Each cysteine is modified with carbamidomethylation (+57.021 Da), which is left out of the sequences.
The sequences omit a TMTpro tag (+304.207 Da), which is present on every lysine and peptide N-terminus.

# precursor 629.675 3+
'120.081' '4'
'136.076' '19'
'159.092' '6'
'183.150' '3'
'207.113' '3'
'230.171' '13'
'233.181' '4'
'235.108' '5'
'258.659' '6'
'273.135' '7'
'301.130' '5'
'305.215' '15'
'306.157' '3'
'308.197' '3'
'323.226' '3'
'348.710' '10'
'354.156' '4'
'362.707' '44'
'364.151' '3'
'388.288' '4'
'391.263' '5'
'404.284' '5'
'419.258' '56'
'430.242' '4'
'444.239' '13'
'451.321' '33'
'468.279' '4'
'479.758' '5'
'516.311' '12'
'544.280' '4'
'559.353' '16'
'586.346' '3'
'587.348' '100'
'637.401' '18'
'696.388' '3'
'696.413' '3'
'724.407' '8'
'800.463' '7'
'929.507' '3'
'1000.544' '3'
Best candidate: NPAHYAEYWK
Certainty: 0.99
PTMs: only the fixed ones
Calculated mass: 1885.9972 Da
Bond coverage: 9 of 9
Observed mass: 1886.003 Da
Order not fixed by the main ion series: none
Fragment matches:
b3: 587.348
b1: 419.258
b4²⁺: 362.707
y1: 451.321
Y immonium: 136.076
y2: 637.401
a3: 559.353
whole tag: 305.215
b5²⁺: 444.239
b2: 516.311
b4: 724.407
y3: 800.463
int(HY-CO): 273.135
W immonium: 159.092
int(HY): 301.130
int(YA): 235.108
a1: 391.263
b6²⁺: 479.758
b7²⁺: 544.280
int(YAE): 364.151
int(YA-CO): 207.113
y5: 1000.544
y4: 929.507
a4: 696.413
int(PAH): 306.157

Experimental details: Sample origin: Rattus norvegicus. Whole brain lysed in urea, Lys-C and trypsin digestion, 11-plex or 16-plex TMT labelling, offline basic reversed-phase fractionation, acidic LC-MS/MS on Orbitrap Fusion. Conditions of this sample: material: whole brain. The digestion used trypsin. Which instrument and fragmentation? Orbitrap Fusion and HCD.